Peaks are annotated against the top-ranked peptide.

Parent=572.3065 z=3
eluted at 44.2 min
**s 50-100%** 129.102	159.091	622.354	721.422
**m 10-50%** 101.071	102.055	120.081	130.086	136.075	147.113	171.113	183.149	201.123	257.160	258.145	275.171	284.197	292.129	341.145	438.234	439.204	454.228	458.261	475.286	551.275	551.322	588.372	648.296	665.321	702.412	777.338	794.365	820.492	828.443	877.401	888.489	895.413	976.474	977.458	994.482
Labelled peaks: immonium Q 101.071 | immonium E 102.055 | y1-H2O 129.102 | y1-NH3 130.086 | immonium Y 136.075 | y1 147.113 | VA internal 171.113 | TV internal 201.123 | y2-H2O 257.160 | y2-NH3 258.145 | y2 275.171 | VAL internal 284.197 | YQ internal 292.129 | b3 341.145 | y3 438.234 | b8-H2O++ 439.204 | PLNE internal 454.228 | y4 551.322 | y5 622.354 | b6-NH3 648.296 | b6 665.321 | y6 721.422 | b7-NH3 777.338 | b7 794.365 | y7 820.492 | b8-H2O 877.401 | b8 895.413 | b9-H2O 976.474 | b9-NH3 977.458 | b9 994.482
Peptide: N[Ammonia-loss]KDPLNETVVALYQK
Confidence in the match: 70%

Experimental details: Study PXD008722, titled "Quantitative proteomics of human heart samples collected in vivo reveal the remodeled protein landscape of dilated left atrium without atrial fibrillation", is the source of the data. Source organism: Homo sapiens. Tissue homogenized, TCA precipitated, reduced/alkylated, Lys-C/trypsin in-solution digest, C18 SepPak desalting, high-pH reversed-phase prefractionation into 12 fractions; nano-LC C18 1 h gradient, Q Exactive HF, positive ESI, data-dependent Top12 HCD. Conditions of this sample: material: right atrium biopsy; clinical group: mitral valve regurgitation; fraction: 9. enzyme=trypsin. Fragmentation was done with HCD.